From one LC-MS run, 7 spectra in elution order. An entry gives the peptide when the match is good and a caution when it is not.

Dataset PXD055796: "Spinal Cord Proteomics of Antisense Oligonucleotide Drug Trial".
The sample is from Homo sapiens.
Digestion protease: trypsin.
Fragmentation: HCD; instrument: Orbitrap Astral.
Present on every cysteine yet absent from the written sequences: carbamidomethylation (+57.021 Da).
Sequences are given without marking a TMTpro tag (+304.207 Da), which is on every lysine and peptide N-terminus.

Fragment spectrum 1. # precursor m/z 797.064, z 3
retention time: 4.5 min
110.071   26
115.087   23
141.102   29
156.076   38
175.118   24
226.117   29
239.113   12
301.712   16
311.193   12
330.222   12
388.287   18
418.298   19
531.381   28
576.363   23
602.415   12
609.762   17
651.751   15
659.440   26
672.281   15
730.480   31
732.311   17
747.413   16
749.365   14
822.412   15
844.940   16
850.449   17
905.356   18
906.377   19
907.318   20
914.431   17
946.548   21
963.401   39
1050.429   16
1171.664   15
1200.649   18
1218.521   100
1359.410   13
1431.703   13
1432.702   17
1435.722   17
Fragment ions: y12 1218.521; y9 963.401; b5 730.480; int. PQ 226.117; b2 531.381; b4 659.440; y1 175.118; b7 946.548; b1 418.298; y8 906.377; y12^2 609.762; y6 732.311; y10 1050.429; b9 1171.664; b3 602.415
Proposed sequence: LIAGAESPQPASGSSPSEEDR
Reliability: high
Alternatives: none in contention
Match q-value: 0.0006
Protein's organism: Homo sapiens
Measured neutral mass: 2388.170 Da

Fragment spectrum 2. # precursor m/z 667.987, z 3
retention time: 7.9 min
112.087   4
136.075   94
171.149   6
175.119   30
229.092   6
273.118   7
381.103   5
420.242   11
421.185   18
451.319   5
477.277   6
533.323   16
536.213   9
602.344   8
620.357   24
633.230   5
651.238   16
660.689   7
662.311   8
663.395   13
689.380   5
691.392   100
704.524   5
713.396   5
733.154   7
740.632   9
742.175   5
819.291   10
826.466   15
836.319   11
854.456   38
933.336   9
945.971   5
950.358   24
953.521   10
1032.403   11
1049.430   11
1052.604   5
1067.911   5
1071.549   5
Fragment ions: b4 691.392; Y immonium 136.075; b5 854.456; y1 175.119; y8 950.358; b3 620.357; y3 421.185; b2 533.323; y5 651.238; a5 826.466; a4 663.395; y7 836.319; b1 420.242; y9-NH3 1032.403; y9 1049.430; y7-NH3 819.291; b6 953.521; y8-NH3 933.336; y4 536.213; p-NH3^3 662.311; b3-H2O 602.344; y2-NH3 273.118; int. NN 229.092; y5-H2O 633.230; b7 1052.604; R-NH3 immonium 112.087
Proposed sequence: DLSAYVVNNADDMDR
Reliability: high
Alternatives: none in contention
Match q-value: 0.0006
Protein's organism: Homo sapiens
Measured neutral mass: 2000.939 Da

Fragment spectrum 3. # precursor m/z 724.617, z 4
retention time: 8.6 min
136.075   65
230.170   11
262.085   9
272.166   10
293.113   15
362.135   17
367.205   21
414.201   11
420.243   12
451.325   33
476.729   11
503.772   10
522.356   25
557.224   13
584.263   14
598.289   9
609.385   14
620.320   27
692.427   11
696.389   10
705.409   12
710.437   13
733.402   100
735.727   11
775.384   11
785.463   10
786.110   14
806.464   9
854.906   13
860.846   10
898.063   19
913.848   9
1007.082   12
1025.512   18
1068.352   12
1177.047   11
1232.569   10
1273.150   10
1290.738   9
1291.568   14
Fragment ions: b4 733.402; Y immonium 136.075; y1 451.325; b3 620.320; y2 522.356; b6 1025.512; int. YE 293.113; y3 609.385; y4 710.437; a4 705.409; b1 420.243; y4-H2O 692.427; int. GEIN 414.201; int. CT 262.085; y5-H2O 806.464
Proposed sequence: DEAIYECTATNSLGEINTSAK
Reliability: fairly high
Alternatives: none in contention
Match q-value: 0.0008
Protein's organism: Homo sapiens
Measured neutral mass: 2894.439 Da

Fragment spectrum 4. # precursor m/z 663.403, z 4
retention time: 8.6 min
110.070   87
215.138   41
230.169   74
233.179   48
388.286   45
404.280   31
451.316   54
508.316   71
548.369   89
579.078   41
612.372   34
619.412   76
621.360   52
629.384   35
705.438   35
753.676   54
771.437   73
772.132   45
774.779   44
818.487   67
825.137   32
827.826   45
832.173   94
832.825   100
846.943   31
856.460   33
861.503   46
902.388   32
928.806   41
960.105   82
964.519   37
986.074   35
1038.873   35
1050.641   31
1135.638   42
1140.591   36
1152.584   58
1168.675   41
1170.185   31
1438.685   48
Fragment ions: y2 548.369; y3 619.412; b3^2 508.316; y9^2 818.487; y1 451.316; b5^2 621.360; y7^2 705.438
Proposed sequence: FKMPEMNIKAPK
Reliability: fairly high
Alternatives: none in contention
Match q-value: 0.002
Protein's organism: Homo sapiens
Measured neutral mass: 2649.583 Da

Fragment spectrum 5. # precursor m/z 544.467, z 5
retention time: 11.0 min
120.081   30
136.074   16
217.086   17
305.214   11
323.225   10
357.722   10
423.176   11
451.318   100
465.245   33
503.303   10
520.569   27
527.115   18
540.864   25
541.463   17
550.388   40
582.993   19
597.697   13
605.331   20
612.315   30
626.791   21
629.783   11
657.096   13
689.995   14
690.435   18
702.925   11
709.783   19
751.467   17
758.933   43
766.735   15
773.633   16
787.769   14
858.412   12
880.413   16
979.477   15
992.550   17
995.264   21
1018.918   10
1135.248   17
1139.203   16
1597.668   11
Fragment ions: y1 451.318; y2 550.388; b1 465.245; F immonium 120.081; b2 612.315; p-H2O^5 540.864; Y immonium 136.074; b4-H2O 858.412; b10 1597.668; tag ion 305.214
Proposed sequence: CFYTTDTECDLTDEIVK
Reliability: fairly high
Alternatives: none in contention
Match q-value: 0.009
Protein's organism: Homo sapiens
Measured neutral mass: 2717.299 Da

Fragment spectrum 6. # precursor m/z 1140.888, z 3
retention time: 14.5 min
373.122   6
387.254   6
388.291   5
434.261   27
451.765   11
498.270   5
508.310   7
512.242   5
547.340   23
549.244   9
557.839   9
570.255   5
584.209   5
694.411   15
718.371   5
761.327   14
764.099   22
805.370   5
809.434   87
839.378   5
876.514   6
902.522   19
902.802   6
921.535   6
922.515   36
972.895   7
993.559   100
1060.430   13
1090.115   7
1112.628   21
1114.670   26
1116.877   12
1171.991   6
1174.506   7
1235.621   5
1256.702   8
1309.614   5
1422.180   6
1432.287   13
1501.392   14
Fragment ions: b7 1114.670; b5 902.522; y6 761.327; y9 1060.430; y4 549.244
Proposed sequence: QQLVELVAEQADLEQTFNPSDPDCVDR
Reliability: low
Alternatives: none in contention
Measured neutral mass: 3419.642 Da

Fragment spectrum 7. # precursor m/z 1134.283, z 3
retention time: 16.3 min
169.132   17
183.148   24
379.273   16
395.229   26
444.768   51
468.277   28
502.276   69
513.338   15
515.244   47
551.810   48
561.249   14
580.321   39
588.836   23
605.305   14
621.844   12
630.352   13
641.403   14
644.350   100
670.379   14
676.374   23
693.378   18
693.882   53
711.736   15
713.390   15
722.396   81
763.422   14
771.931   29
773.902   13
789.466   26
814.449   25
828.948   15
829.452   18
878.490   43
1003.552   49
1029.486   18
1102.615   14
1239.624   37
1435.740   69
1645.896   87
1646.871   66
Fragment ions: b9^2 644.350; y15 1645.896; b11^2 722.396; y13 1435.740; b6^2 502.276; b10^2 693.882; b5^2 444.768; b6 1003.552; b7^2 551.810; y9^2 515.244; b14^2 878.490; b8^2 580.321; y11 1239.624; b12^2 771.931; b1 468.277; b4^2 395.229; b4 789.466; y15-H2O^2 814.449; b3 676.374; y9 1029.486; b13^2 M+1 829.452; b13^2 828.948; b11-H2O^2 713.390; b12-NH3^2 763.422; b7 1102.615
Proposed sequence: YAHLVDVGQVGVNVPIPVPLPMFSFTGSR
Reliability: high
Alternatives: none in contention
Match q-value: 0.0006
Protein's organism: Homo sapiens
Measured neutral mass: 3399.827 Da